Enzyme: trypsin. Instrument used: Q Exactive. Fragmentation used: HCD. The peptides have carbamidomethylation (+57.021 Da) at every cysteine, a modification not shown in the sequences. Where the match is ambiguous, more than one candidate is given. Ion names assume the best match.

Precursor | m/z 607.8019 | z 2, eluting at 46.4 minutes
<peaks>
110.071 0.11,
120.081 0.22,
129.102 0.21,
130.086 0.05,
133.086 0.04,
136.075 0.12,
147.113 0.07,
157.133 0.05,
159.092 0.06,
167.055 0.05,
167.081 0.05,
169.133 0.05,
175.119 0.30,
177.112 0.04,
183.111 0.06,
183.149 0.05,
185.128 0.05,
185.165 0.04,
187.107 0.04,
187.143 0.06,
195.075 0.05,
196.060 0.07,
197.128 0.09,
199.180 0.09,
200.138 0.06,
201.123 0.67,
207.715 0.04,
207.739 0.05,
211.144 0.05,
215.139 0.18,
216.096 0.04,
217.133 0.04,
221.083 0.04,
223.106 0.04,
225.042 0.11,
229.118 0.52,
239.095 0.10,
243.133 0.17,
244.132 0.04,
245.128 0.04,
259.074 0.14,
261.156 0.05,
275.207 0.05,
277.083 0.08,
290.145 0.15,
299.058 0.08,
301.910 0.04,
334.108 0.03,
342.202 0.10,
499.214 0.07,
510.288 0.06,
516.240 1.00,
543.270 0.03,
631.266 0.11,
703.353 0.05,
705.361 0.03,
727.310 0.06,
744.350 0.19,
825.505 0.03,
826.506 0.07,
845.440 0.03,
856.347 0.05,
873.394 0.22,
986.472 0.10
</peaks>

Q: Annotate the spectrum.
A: 175.119 y1 | 201.123 a2 | 215.139 LE-CO internal | 229.118 b2 | 243.133 LE internal | 290.145 y2 | 342.202 b3 | 499.214 y4-NH3 | 516.240 y4 | 631.266 y5 | 744.350 y6 | 873.394 y7 | 986.472 y8

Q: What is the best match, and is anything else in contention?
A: DLLELDPEDR (prob. 99%)

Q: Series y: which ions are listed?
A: y1, y2, y4, y5, y6, y7 and y8.